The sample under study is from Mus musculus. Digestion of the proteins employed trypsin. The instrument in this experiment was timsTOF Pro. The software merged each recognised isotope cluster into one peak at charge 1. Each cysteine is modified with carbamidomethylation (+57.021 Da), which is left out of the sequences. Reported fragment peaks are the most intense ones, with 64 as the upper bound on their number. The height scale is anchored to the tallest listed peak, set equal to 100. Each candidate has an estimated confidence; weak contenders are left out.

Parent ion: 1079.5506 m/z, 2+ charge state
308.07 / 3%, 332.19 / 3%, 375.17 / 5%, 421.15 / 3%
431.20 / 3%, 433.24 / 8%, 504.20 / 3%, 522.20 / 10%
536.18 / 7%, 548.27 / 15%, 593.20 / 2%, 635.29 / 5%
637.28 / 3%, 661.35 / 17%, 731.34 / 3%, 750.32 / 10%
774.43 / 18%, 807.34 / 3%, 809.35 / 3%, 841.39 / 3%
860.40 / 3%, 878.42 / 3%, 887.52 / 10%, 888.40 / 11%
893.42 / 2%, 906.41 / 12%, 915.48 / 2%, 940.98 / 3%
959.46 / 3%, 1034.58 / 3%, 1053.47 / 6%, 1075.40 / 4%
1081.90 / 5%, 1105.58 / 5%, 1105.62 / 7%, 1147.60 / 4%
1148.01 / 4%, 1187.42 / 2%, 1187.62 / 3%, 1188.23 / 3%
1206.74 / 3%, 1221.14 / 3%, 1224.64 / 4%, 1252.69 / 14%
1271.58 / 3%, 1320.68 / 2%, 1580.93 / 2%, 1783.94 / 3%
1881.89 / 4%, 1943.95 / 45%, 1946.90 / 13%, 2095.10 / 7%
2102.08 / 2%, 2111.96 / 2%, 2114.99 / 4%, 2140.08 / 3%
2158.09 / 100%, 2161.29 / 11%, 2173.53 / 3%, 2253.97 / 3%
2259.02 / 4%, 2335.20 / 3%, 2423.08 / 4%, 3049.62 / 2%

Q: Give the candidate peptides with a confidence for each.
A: TICM[Oxidation]LDGVFAFILLDTANK
Chance of being right: 99%

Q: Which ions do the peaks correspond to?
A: 332.19 (y(3)); 433.24 (y(4)); 548.27 (y(5)); 661.35 (y(6)); 774.43 (y(7)); 887.52 (y(8)); 1034.58 (y(9)); 1105.62 (y(10)); 1252.69 (y(11)); 1783.94 (y(16)); 1943.95 (y(17)); 375.17 (b(3)); 522.20 (b(4)); 635.29 (b(5)); 750.32 (b(6)); 807.34 (b(7)); 906.41 (b(8)); 1053.47 (b(9)); 1271.58 (b(11)); 504.20 (b(4)-H2O); 888.40 (b(8)-H2O); 2158.09 (prec); 308.07 (internal-CM[Oxidation]); 421.15 (internal-ICM[Oxidation]); 536.18 (internal-CM[Oxidation]LD)

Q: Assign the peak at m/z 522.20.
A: m/z 522.20 corresponds to b(4), i.e. the first 4 residues (TICM), charge 1+.

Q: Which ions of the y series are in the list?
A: y3, y4, y5, y6, y7, y8, y9, y10, y11, y16 and y17.

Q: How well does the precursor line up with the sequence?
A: Referenced to the computed m/z of 1079.5498, the error is +0.8 ppm.

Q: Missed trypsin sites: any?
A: Zero missed sites.